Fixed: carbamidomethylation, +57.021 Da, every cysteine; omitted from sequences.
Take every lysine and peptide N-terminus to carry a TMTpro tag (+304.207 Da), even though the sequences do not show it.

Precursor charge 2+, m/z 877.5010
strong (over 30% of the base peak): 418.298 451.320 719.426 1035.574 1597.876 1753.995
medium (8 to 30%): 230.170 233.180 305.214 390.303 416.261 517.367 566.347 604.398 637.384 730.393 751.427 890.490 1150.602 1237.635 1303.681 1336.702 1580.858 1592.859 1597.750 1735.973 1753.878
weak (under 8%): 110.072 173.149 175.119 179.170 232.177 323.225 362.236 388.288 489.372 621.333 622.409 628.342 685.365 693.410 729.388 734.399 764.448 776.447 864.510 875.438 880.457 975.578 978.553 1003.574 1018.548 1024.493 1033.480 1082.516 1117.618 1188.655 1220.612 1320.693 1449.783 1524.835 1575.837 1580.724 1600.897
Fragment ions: y1 +K 451.320, y2 +D 566.347, y3 +A 637.384, y4 +N 751.427, y5 +I 864.510, y6 +N 978.553, y7 +G 1035.574, y8 +D 1150.602, y9 +S 1237.635, y10 +V 1336.702, b1 +L 418.298, b2 +V 517.367, b3 +S 604.398, b4 +D 719.426, b5 +G 776.447, b6 +N 890.490, b7 +I 1003.574, b8 +N 1117.618, b9 +A 1188.655, b10 +D 1303.681, y4-NH3 734.399, y7-NH3 1018.548, y9-NH3 1220.612, a1 390.303, a2 489.372, a7 975.578, precursor 1753.995, cleaved tag 305.214
ID: LVSDGNINADK (prob. 99%)
Formula: C63[13C]14H130N16[15N]4O25; Theoretical neutral mass: 1752.9867 Da; Precursor mass error: +0.4 ppm; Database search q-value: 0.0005; Protein's organism: Python bivittatus; Measured neutral mass: 1752.987 Da; Stretches of unproven order: none

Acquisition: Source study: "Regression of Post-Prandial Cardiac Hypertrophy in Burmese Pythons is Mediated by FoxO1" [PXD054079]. The analysed material came from Python bivittatus. The sample: material: heart ventricle tissue; mixed: pooled feeding timepoints (TMT multiplex). The sample was digested using trypsin. Instrument for these spectra: Q Exactive HF-X. Multiply charged fragments may be listed at their singly charged m/z, since the data were charge-deconvoluted.